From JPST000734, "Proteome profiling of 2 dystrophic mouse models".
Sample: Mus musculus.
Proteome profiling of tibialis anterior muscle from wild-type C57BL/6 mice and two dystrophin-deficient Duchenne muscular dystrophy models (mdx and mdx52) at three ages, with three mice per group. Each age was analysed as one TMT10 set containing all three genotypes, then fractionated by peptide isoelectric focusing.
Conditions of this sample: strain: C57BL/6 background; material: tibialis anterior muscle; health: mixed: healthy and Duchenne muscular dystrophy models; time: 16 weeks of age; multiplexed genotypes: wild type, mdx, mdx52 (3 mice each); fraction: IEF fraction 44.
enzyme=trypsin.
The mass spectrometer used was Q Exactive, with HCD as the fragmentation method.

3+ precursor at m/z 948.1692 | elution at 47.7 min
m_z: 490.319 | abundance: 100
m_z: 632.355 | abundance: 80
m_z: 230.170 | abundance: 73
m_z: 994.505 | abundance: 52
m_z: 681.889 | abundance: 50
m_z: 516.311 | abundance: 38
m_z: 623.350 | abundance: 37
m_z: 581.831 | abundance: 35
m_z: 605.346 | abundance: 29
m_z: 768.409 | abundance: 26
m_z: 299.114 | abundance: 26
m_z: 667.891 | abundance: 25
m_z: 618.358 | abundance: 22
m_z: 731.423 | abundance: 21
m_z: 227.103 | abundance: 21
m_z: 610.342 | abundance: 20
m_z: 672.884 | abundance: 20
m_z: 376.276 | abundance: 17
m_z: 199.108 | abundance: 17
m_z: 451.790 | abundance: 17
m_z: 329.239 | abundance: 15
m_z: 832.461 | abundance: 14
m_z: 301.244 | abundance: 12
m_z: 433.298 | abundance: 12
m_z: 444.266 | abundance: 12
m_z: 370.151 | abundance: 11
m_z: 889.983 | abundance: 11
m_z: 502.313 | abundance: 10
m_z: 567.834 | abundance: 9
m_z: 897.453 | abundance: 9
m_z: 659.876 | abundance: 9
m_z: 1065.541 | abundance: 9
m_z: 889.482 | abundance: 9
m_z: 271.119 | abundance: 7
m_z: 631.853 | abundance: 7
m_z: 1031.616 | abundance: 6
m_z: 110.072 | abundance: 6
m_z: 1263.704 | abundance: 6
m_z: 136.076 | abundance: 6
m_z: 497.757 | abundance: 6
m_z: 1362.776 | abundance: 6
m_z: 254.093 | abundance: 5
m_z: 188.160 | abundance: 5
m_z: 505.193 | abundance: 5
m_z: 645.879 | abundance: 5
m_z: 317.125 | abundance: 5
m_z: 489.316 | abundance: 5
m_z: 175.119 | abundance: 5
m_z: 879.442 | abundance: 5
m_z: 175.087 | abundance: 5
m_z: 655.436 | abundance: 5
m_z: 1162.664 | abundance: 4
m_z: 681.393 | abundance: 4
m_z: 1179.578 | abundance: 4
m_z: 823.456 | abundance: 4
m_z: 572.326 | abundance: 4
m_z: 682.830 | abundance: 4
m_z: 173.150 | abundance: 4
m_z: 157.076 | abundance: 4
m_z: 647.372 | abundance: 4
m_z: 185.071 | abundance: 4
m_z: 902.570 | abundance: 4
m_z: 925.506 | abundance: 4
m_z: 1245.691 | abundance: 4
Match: [TMT6plex]-VSK[TMT6plex]EEMTVVW[Oxidation]NAPEYDGGK[TMT6plex], 99%
Chemical formula: C118[13C]12H203N26[15N]3O39S; Theoretical neutral mass: 2841.4827 Da; Intensity explained: 77%; Precursor neutral mass: 2841.486 Da
Matched peaks: 376.276 is y(1), 433.298 is y(2), 490.319 is y(3), 605.346 is y(4), 768.409 is y(5), 897.453 is y(6), 994.505 is y(7), 497.757 is y(7)^2, 1065.541 is y(8), 1179.578 is y(9), 329.239 is b(1), 902.570 is b(4), 451.790 is b(4)^2, 1031.616 is b(5), 516.311 is b(5)^2, 1162.664 is b(6), 581.831 is b(6)^2, 1263.704 is b(7), 632.355 is b(7)^2, 1362.776 is b(8), 681.889 is b(8)^2, 731.423 is b(9)^2, 832.461 is b(10)^2, 889.482 is b(11)^2, 879.442 is y(6)-H2O, 1245.691 is b(7)-H2O, 623.350 is b(7)-H2O^2, 672.884 is b(8)-H2O^2, 823.456 is b(10)-H2O^2, 301.244 is a(1), 199.108 is int(PE-CO), 227.103 is int(PE), 317.125 is int(W[Oxidation]N), 505.193 is int(PEYD), 136.076 is immonium Y, 230.170 is cleaved tag, 889.983 is b(11)^2 iso1